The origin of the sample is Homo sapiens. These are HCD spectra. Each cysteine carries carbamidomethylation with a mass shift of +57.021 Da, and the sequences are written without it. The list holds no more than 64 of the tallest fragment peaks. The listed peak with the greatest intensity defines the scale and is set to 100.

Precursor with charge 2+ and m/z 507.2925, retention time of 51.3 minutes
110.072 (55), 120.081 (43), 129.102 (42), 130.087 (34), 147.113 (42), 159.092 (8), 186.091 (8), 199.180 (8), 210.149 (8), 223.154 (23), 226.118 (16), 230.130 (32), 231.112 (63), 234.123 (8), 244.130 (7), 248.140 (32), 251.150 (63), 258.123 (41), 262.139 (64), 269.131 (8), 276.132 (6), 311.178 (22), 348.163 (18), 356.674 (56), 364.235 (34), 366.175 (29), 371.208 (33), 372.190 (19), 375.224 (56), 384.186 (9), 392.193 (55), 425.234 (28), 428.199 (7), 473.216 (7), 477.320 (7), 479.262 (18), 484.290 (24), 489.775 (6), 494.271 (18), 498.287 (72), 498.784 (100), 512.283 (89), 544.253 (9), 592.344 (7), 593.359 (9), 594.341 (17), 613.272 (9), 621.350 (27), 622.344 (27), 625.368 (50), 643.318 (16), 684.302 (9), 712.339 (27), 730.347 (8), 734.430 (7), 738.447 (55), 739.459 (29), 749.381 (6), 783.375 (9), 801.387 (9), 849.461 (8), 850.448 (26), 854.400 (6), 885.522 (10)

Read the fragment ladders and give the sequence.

The precursor at m/z 507.2925, charge 2+, has a neutral mass of 1012.570 Da.

Series: y; read from: C-terminus; start: water plus a proton (19.018):
y1 147.113: +128.095 = K
y2 262.139: +115.026 = D
y3 375.224: +113.085 = L/I
y4 512.283: +137.059 = H
y5 625.368: +113.085 = L/I
y6 738.447: +113.079 = L/I
y7 885.522: +147.075 = F
Intact peptide (MH+) less the final y ion: 128.06 = Q

With a calculated mass of 1012.571 Da, QFLLHLDK is the matched peptide. Note that the steps do not separate L from I.

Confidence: 0.99
Explained peaks: y1 +K at 147.113, y2 +D at 262.139, y3 +L at 375.224, y4 +H at 512.283, y5 +L at 625.368, y6 +L at 738.447, y7 +F at 885.522, b2 +QF at 276.132, y1-H2O at 129.102, y1-NH3 at 130.087, y2-H2O at 244.130, y4-H2O at 494.271, b2-H2O at 258.123, b3-H2O at 371.208, b3-NH3 at 372.190, b4-H2O at 484.290, b5-H2O at 621.350, b5-NH3 at 622.344, b5-H2O++ at 311.178, b6-H2O at 734.430, b7-H2O at 849.461, b7-NH3 at 850.448, b7-H2O++ at 425.234, a2 at 248.140, prec-H2O++ at 498.287, prec-NH3++ at 498.784, int. LH-CO at 223.154, int. LH at 251.150, int. LLH at 364.235, int. HLD at 366.175, int. LLHL at 477.320, int. LHLD at 479.262, Imm-H at 110.072, Imm-F at 120.081